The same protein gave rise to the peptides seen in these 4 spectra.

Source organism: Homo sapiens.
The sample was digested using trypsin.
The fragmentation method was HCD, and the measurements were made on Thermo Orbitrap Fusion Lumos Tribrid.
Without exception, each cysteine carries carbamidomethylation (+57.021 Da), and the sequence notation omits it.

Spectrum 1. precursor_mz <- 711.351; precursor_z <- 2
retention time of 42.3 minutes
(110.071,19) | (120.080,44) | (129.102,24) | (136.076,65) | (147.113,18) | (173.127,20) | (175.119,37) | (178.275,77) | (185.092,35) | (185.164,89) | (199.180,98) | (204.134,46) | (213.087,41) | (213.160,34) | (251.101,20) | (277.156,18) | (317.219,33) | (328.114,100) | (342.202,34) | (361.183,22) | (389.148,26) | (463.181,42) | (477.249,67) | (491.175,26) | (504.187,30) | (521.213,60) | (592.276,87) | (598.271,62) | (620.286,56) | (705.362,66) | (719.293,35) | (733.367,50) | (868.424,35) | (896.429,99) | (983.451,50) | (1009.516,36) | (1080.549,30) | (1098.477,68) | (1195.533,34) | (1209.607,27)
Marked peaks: 147.113 = y1 +K, 204.134 = y2 +G, 317.219 = y3 +L, 477.249 = y4 +C, 592.276 = y5 +D, 705.362 = y6 +L, 868.424 = y7 +Y, 983.451 = y8 +D, 1098.477 = y9 +D, 1195.533 = y10 +P, 598.271 = y10(2+), 129.102 = y1-H2O, 199.180 = a2, 328.114 = internal PDD, 389.148 = internal LDC, 491.175 = internal PDDY, 719.293 = internal PDDYLD, 136.076 = imm(Y)
Match: LLPDDYLDCLGK - 0.99

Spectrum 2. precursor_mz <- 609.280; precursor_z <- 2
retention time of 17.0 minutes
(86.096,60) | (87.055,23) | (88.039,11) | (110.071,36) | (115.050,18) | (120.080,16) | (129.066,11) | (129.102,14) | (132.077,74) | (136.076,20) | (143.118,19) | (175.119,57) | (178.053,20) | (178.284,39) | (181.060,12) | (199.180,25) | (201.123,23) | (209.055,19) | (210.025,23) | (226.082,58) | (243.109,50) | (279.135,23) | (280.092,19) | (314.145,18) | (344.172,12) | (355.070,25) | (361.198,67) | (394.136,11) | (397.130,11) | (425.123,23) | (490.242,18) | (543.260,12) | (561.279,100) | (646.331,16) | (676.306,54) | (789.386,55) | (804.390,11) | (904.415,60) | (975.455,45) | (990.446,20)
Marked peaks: 175.119 = y1 +R, 361.198 = y2 +W, 490.242 = y3 +E, 561.279 = y4 +A, 676.306 = y5 +D, 789.386 = y6 +L, 904.415 = y7 +D, 975.455 = y8 +A, 243.109 = b2 +NQ, 314.145 = b3 +A, 344.172 = y2-NH3, 543.260 = y4-H2O, 226.082 = b2-NH3, 87.055 = a1, 86.096 = imm(L/I), 88.039 = imm(D)
Match: NQADLDAEWR - 0.99

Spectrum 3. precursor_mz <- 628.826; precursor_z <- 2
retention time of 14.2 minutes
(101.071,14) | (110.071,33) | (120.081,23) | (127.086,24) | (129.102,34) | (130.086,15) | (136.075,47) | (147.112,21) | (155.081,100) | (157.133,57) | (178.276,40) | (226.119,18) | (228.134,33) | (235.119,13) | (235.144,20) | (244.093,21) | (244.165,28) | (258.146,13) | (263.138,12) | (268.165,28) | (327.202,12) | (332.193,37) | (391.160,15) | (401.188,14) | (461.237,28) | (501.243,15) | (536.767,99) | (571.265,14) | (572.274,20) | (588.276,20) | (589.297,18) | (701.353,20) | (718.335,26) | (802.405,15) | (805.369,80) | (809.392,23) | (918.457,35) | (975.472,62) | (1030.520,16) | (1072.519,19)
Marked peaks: 147.112 = y1 +K, 332.193 = y3 +GQ, 461.237 = y4 +E, 589.297 = y5 +Q, 718.335 = y6 +E, 805.369 = y7 +S, 918.457 = y8 +L, 975.472 = y9 +G, 1072.519 = y10 +P, 536.767 = y10(2+), 129.102 = y1-H2O, 130.086 = y1-NH3, 258.146 = y2-NH3, 572.274 = y5-NH3, 157.133 = a2, 127.086 = internal PG-CO, 155.081 = internal PG, 268.165 = internal LPG, 101.071 = imm(Q)
Match: ALPGLSEQEGQK - 0.99

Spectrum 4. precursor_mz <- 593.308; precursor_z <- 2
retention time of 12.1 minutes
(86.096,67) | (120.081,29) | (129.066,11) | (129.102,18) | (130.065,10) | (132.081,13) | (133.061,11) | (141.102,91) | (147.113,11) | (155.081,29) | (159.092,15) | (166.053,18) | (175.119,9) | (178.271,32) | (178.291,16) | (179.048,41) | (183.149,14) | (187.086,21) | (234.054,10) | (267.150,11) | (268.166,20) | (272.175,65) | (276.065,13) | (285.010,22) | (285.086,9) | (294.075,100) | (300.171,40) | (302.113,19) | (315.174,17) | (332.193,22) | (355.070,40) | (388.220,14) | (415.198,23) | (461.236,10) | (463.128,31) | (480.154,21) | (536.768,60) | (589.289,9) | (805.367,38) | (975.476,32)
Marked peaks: 147.113 = y1 +K, 332.193 = y3 +GQ, 461.236 = y4 +E, 589.289 = y5 +Q, 805.367 = y7 +SE, 975.476 = y9 +GL, 536.768 = y10(2+) +P, 268.166 = b3 +LPG, 129.102 = y1-H2O, 183.149 = a2, 86.096 = imm(L/I)
Match: LPGLSEQEGQK - 0.99

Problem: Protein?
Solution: Glypican-1 (GPC1, P35052).

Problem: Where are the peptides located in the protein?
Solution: LLPDDYLDCLGK (183-194), NQADLDAEWR (282-291), ALPGLSEQEGQK (517-528), LPGLSEQEGQK (518-528).

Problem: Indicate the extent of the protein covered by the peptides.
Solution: Out of 558 residues, 34; that is 6%.